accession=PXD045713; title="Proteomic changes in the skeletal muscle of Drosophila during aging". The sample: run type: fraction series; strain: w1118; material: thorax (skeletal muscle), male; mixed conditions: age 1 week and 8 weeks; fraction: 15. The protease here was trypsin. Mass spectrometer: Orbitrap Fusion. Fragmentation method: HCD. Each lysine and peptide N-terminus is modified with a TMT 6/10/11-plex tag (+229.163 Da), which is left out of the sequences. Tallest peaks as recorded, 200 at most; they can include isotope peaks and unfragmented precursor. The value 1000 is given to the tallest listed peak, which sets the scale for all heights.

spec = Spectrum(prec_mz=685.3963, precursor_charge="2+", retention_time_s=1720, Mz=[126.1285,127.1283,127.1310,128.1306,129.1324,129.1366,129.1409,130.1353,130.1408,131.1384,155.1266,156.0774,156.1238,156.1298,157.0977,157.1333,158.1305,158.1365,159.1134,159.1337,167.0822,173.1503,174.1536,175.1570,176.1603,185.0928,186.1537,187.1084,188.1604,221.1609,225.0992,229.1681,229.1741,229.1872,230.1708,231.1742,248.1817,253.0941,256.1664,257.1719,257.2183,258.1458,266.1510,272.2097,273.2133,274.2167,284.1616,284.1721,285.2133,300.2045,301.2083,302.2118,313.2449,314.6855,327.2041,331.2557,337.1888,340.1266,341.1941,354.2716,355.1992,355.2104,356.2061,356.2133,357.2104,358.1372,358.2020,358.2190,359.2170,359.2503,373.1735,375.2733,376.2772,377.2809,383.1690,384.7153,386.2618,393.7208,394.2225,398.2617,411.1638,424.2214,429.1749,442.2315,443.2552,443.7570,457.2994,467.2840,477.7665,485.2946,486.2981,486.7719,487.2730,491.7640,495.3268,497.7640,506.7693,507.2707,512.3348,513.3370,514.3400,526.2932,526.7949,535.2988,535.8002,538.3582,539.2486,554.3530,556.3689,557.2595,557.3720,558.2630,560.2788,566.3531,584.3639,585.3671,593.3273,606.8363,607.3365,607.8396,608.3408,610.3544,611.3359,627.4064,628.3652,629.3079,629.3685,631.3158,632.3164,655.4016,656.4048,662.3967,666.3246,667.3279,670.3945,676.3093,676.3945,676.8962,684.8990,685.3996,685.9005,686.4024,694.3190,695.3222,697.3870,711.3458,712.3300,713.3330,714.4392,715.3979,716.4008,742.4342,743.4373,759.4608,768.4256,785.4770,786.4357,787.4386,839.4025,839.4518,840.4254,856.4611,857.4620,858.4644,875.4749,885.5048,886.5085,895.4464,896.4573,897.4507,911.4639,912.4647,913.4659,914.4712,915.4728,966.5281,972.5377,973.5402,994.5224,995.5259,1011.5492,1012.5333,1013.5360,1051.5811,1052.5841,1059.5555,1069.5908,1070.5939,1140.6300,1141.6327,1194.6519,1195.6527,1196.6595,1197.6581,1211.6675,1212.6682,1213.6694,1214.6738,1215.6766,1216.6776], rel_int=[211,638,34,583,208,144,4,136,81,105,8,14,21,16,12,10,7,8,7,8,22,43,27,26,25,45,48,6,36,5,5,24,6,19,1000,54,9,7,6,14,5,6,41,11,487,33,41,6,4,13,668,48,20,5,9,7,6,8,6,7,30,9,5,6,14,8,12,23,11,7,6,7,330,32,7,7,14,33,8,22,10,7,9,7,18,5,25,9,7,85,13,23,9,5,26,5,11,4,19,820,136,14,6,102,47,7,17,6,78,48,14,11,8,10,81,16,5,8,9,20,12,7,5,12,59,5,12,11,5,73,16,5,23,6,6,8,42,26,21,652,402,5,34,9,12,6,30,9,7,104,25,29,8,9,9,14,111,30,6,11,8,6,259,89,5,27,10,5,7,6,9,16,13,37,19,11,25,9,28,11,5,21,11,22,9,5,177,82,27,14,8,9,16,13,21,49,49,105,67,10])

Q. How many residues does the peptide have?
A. 9 residues in total.

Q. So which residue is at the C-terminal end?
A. Lysine, i.e. K.

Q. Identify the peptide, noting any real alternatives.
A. APSVASDHK 0.99

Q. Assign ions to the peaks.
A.
- whole tag, 230.1708
- y2, 513.3370
- b1, 301.2083
- p²⁺, 685.3996
- tag reporter, 127.1283
- tag reporter, 128.1306
- a1, 273.2133
- p²⁺ M+1, 685.9005
- y1, 376.2772
- b7, 857.4620
- tag reporter, 126.1285
- tag reporter, 129.1324
- y8, 1069.5908
- tag reporter, 129.1366
- tag reporter, 130.1353
- y2 M+1, 514.3400
- y5, 786.4357
- tag reporter, 131.1384
- y4, 715.3979
- y8²⁺, 535.2988
- b7 M+1, 858.4644
- b3, 485.2946
- y8 M+1, 1070.5939
- b4, 584.3639
- tag reporter, 130.1408
- a4, 556.3689
- b5, 655.4016
- y3, 628.3652
- whole tag M+1, 231.1742
- int(PSVASD), 557.2595
- b1 M+1, 302.2118
- y8²⁺ M+1, 535.8002
- int(PS), 185.0928
- p-H2O²⁺, 676.3945
- int(PSV-H2O), 266.1510
- int(PSV), 284.1616
- tag reporter, 127.1310
- a1 M+1, 274.2167
- y5²⁺, 393.7208
- y1 M+1, 377.2809
- y5 M+1, 787.4386
- int(PSVA), 355.1992
- b6, 742.4342
- b8, 994.5224
- y6, 885.5048
- y2-H2O, 495.3268
- p-H2O²⁺ M+1, 676.8962
- y7, 972.5377
- a3, 457.2994
- y4 M+1, 716.4008
- y7²⁺, 486.7719
- y8-H2O, 1051.5811
- b2, 398.2617
- int(PS-H2O), 167.0822
- y6²⁺, 443.2552
- b4 M+1, 585.3671
- b5 M+1, 656.4048
- y8-H2O²⁺, 526.2932
- a4 M+1, 557.3720
- b3 M+1, 486.2981
- y4-H2O, 697.3870
- int(PS-CO), 157.0977
- y4²⁺, 358.2020
- y3 M+1, 629.3685
- a5, 627.4064
- a8, 966.5281
- b7-H2O, 839.4518
- b8 M+1, 995.5259
- int(PSVASD) M+1, 558.2630
- b4-H2O, 566.3531
- y6 M+1, 886.5085
- int(ASDH), 411.1638
- y8-H2O M+1, 1052.5841
- y7 M+1, 973.5402
- y7²⁺ M+1, 487.2730
- y5-H2O, 768.4256
- b3-H2O, 467.2840
- b6 M+1, 743.4373
- int(SDH), 340.1266
- y5²⁺ M+1, 394.2225
- int(PSVAS), 442.2315
- y7-H2O²⁺, 477.7665
- int(DH), 253.0941
- a6, 714.4392
- y3-H2O, 610.3544
- y1-NH3, 359.2503
- int(SV-CO), 159.1134
- y5-H2O²⁺, 384.7153
- y8-H2O²⁺ M+1, 526.7949
- int(VASD), 373.1735
- int(SVA), 258.1458
- int(SV), 187.1084
- int(PSVA) M+1, 356.2061
- y6²⁺ M+1, 443.7570
- int(DH-CO), 225.0992
- b8²⁺, 497.7640
- p²⁺ M+2, 686.4024
- y3-NH3, 611.3359
- tag reporter, 129.1409

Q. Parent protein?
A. Flightin (fln, P35554), residues 33 to 41.

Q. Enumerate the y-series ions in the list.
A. y1, y2, y3, y4, y5, y6, y7 and y8.

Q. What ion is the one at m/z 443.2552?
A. Ion y6²⁺ is the peak at m/z 443.2552: the last 6 residues (VASDHK), charge 2+.

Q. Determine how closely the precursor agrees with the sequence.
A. Since the calculated m/z is 685.3956, the error works out to +1.0 ppm.